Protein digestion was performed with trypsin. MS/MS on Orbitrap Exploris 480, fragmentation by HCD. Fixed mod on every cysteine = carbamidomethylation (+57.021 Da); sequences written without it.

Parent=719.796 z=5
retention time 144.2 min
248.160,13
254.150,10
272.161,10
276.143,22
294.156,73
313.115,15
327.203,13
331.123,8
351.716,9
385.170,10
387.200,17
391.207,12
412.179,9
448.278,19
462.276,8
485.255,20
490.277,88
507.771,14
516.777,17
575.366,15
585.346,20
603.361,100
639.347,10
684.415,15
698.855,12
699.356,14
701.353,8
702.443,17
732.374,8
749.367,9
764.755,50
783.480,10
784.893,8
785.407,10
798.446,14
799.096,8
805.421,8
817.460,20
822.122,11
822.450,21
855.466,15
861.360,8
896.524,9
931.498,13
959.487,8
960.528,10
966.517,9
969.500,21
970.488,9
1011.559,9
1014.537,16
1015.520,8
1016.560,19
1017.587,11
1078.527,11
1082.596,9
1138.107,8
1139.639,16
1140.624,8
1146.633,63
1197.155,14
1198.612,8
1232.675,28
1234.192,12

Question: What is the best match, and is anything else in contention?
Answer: HGVPVIVDNTVATPYLLRPFEHGADIVVHSLTK, confident

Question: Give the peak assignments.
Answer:
248.160 y2+
254.150 int. GVP
272.161 int. TVA
276.143 b3-H2O+
294.156 b3+
313.115 int. DNT-H2O
331.123 int. DNT
351.716 b7++
391.207 b4+
448.278 y4+
490.277 b5+
507.771 b10-H2O++
516.777 b10++
575.366 a6+
585.346 y5+
603.361 b6+
684.415 y6+
702.443 b7+
764.755 y20+++
783.480 y7+
798.446 y21+++
817.460 b8+
822.122 y22+++
822.450 y22+++ 13C
931.498 b9+
1014.537 b10-H2O+
1015.520 b10-NH3+
1016.560 y18++
1138.107 y20-NH3++
1139.639 y11+
1146.633 y20++
1197.155 y21++
1232.675 y22++

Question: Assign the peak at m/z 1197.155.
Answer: m/z 1197.155 = y21++; the last 21 residues (TPYLLRPFEHGADIVVHSLTK), charge 2+.

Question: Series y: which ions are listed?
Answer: y2, y4, y5, y6, y7, y11, y18, y20, y21 and y22.

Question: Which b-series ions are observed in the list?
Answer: b3, b4, b5, b6, b7, b8, b9 and b10.